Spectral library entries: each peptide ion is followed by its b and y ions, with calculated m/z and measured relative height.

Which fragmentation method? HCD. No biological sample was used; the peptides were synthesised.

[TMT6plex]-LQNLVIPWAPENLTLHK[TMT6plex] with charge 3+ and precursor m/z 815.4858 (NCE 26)
MZ=257.171|INT=70 y2^2+
MZ=313.713|INT=30 y3^2+
MZ=343.254|INT=30 b1
MZ=364.237|INT=80 y4^2+
MZ=376.276|INT=180 y1
MZ=420.779|INT=30 y5^2+
MZ=471.313|INT=20 b2
MZ=477.800|INT=110 y6^2+
MZ=513.335|INT=400 y2
MZ=585.356|INT=40 b3
MZ=590.848|INT=1000 y8^2+
MZ=626.367|INT=180 y9^2+
MZ=698.440|INT=130 b4
MZ=719.406|INT=10 y10^2+
MZ=727.466|INT=210 y4
MZ=767.933|INT=600 y11^2+
MZ=797.508|INT=440 b5
MZ=824.475|INT=80 y12^2+
MZ=840.550|INT=50 y5
MZ=874.009|INT=10 y13^2+
MZ=910.592|INT=990 b6
MZ=954.593|INT=50 y6
MZ=1035.091|INT=40 b16^2+
MZ=1083.636|INT=20 y7
MZ=1180.689|INT=280 y8
MZ=1193.724|INT=60 b8
MZ=1251.726|INT=30 y9
MZ=1264.761|INT=190 b9
MZ=1437.805|INT=10 y10
MZ=1534.858|INT=50 y11

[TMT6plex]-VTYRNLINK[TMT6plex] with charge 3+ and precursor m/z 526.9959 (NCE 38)
MZ=302.205|INT=20 y3^2+
MZ=329.239|INT=200 b1
MZ=375.229|INT=320 b4^2+
MZ=376.276|INT=290 y1
MZ=430.286|INT=200 b2
MZ=432.250|INT=160 b5^2+
MZ=488.793|INT=100 b6^2+
MZ=490.319|INT=1000 y2
MZ=493.819|INT=30 y6^2+
MZ=545.335|INT=90 b7^2+
MZ=575.351|INT=70 y7^2+
MZ=593.350|INT=130 b3
MZ=602.356|INT=90 b8^2+
MZ=603.403|INT=340 y3
MZ=625.875|INT=210 y8^2+
MZ=716.487|INT=110 y4
MZ=749.451|INT=20 b4
MZ=830.530|INT=100 y5
MZ=976.578|INT=10 b6
MZ=1089.662|INT=10 b7
MZ=1203.705|INT=10 b8
MZ=1250.742|INT=10 y8

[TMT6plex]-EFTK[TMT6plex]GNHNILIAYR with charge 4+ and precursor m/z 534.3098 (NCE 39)
MZ=175.119|INT=220 y1
MZ=338.182|INT=80 y2
MZ=359.213|INT=40 b1
MZ=409.219|INT=170 y3
MZ=424.908|INT=190 b7^3+
MZ=462.923|INT=400 b8^3+
MZ=482.797|INT=70 b4^2+
MZ=500.290|INT=20 y8^2+
MZ=500.617|INT=50 b9^3+
MZ=506.281|INT=60 b2
MZ=511.308|INT=130 b5^2+
MZ=522.303|INT=350 y4
MZ=538.312|INT=40 b10^3+
MZ=568.329|INT=1000 b6^2+
MZ=607.329|INT=10 b3
MZ=635.388|INT=380 y5
MZ=636.859|INT=170 b7^2+
MZ=693.880|INT=80 b8^2+
MZ=748.472|INT=120 y6
MZ=862.515|INT=60 y7
MZ=863.506|INT=20 b11^2+